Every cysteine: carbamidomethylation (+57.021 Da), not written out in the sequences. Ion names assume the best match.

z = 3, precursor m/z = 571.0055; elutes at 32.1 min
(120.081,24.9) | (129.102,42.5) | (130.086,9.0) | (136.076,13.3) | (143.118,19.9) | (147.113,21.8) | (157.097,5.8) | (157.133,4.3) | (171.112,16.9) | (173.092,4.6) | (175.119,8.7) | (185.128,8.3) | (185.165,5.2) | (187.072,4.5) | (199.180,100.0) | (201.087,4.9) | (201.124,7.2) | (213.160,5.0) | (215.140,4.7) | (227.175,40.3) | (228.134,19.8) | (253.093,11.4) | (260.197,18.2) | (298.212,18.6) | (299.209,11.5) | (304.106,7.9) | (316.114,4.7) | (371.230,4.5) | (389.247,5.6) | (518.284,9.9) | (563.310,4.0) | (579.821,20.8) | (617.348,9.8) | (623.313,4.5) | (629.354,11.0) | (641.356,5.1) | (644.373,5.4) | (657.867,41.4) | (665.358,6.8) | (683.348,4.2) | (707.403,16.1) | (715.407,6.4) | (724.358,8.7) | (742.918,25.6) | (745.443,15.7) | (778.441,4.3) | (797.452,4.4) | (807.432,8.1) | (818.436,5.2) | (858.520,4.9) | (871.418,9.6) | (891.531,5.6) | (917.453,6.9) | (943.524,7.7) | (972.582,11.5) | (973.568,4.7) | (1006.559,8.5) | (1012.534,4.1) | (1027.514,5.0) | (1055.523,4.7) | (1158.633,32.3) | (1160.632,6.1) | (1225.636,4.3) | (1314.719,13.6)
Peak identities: none
Leading candidate: no confident match

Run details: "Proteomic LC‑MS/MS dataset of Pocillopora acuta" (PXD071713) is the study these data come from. In terms of species, the sample is from Pocillopora acuta. The sample: material: whole larvae (pool of 10); time: planula larva. Digest: trypsin. For these measurements the instrument was Q Exactive HF and fragmentation was done by HCD.